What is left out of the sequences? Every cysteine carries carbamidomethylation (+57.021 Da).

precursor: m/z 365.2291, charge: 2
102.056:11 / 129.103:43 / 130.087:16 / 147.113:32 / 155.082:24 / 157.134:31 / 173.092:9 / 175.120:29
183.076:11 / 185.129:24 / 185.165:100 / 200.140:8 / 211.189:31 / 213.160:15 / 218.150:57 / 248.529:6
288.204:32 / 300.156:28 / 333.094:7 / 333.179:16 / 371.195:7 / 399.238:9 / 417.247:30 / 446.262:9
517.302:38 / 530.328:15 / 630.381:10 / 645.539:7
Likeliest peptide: VIALDAK
Conf.: secure, 99%
PTMs: none
Molecular formula: C33H60N8O10
Theoretical neutral mass: 728.4432 Da
Intensity explained: 66%
Protein: Succinate--CoA ligase [ADP-forming] subunit beta (sucC, Q0KE75)
Position in protein: 209-215
Protein's organism: Cupriavidus necator
Precursor neutral mass: 728.444 Da
Peak labels: 185.165 a2; 218.150 y2; 129.103 y1-H2O; 517.302 y5; 147.113 y1; 157.134 int(IA-CO); 300.156 int(ALD); 185.129 int(IA); 333.179 y3; 130.087 y1-NH3; 213.160 b2; 630.381 y6; 446.262 y4; 200.140 y2-H2O; 371.195 int(ALDA)

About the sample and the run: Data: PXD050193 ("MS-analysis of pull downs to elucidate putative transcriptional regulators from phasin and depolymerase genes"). This sample is of Cupriavidus necator H16 origin. Sample details: strain: Re2058/pCB113 (derived from H16); material: promoter pull-down eluate from crude protein extract; medium: mineral salts medium with canola oil and urea; treatment: promoter DNA pull-down. Peptides were generated by digestion with trypsin. The experiment used Q Exactive HF as its mass spectrometer. These are deconvoluted peaks, so an ion of higher charge, the precursor included, can appear at its 1+ m/z.